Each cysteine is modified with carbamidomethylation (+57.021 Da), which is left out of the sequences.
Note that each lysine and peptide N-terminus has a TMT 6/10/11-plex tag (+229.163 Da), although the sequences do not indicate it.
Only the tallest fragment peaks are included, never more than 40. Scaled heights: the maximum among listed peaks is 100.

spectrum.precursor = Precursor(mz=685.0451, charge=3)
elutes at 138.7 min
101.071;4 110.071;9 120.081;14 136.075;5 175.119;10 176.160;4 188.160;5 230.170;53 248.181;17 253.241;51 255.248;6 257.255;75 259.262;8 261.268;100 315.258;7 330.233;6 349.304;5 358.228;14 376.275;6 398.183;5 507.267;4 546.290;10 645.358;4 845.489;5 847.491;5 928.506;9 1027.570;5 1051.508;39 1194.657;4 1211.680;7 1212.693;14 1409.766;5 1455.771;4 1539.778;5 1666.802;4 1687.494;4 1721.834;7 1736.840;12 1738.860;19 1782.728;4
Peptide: QMGVKPWNFGQFR (confident, 99%)
Modifications: only the fixed ones
Molecular formula: C90[13C]8H147N23[15N]2O21S
Theoretical neutral mass: 2052.1133 Da
Precursor error: +0.1 ppm
Cleavages seen: 6 of 12
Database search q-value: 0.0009
Neutral mass: 2052.113 Da
Fragment annotation:
101.071;4(Q immonium) 110.071;9(n/a) 120.081;14(F immonium) 136.075;5(n/a) 175.119;10(y1) 176.160;4(n/a) 188.160;5(n/a) 230.170;53(whole tag) 248.181;17(n/a) 253.241;51(n/a) 255.248;6(n/a) 257.255;75(n/a) 259.262;8(n/a) 261.268;100(n/a) 315.258;7(n/a) 330.233;6(a1) 349.304;5(n/a) 358.228;14(b1) 376.275;6(n/a) 398.183;5(n/a) 507.267;4(y4) 546.290;10(b3) 645.358;4(b4) 845.489;5(n/a) 847.491;5(n/a) 928.506;9(n/a) 1027.570;5(n/a) 1051.508;39(y8) 1194.657;4(n/a) 1211.680;7(n/a) 1212.693;14(n/a) 1409.766;5(n/a) 1455.771;4(n/a) 1539.778;5(n/a) 1666.802;4(n/a) 1687.494;4(n/a) 1721.834;7(n/a) 1736.840;12(n/a) 1738.860;19(n/a) 1782.728;4(n/a)

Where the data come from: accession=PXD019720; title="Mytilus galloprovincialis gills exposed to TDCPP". Sample origin: Mytilus galloprovincialis. Experimental condition: run type: fraction series; material: gills; mixed conditions: control, solvent control (acetone) and TDCPP 10 µg/L at 7 and 28 days; extract: high pH reversed-phase peptide fraction; fraction: fraction 8. Digestion was done with trypsin. Tandem mass spectra were obtained on LTQ Orbitrap Elite.